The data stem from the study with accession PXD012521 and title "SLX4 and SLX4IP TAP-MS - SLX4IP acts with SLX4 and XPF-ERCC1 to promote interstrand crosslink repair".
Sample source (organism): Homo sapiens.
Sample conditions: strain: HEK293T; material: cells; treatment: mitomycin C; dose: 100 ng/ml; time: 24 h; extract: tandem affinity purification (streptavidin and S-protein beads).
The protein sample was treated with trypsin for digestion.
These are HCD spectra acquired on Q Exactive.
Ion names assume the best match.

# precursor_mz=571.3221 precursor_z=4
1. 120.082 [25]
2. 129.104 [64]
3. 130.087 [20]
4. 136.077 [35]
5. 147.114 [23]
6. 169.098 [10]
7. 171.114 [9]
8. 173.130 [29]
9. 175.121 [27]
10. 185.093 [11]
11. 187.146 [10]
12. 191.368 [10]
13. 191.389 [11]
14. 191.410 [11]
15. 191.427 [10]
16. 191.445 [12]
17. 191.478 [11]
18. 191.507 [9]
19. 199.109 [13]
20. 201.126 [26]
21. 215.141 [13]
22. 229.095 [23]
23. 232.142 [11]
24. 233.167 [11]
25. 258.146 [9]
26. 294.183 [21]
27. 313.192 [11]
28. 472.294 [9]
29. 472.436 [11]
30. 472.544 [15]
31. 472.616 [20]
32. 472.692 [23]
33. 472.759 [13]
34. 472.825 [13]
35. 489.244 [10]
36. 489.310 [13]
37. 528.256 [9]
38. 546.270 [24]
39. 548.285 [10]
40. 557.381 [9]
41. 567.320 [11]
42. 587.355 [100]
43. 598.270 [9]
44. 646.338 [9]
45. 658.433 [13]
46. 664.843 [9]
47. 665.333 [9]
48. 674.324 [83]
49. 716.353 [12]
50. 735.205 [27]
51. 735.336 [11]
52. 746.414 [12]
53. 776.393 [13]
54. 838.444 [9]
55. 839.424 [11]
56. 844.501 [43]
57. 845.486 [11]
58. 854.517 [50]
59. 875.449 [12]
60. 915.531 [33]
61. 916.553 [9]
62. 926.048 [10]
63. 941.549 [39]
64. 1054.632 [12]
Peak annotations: 147.11 [y1 +K] | 587.36 [y5] | 294.18 [y5(2+)] | 854.52 [y8 +PAV] | 941.55 [y9 +S] | 1054.63 [y10 +L] | 546.27 [b6] | 674.32 [b7 +Q] | 129.10 [y1-18] | 130.09 [y1-17] | 258.15 [y2-17] | 472.29 [y4-18] | 528.26 [b6-18] | 313.19 [int. PSK]
Possible peptides:
#1 SRGGTSQVGSPTLLSPAVPSKQK [probable]
Molecular formula: C97H168N30O33; Precursor mass error: +8.9 ppm; Bond coverage: 7 of 22; Protein: Structure-specific endonuclease subunit SLX4 (SLX4, Q8IY92); Position in protein: 1061-1083; Taxon: Homo sapiens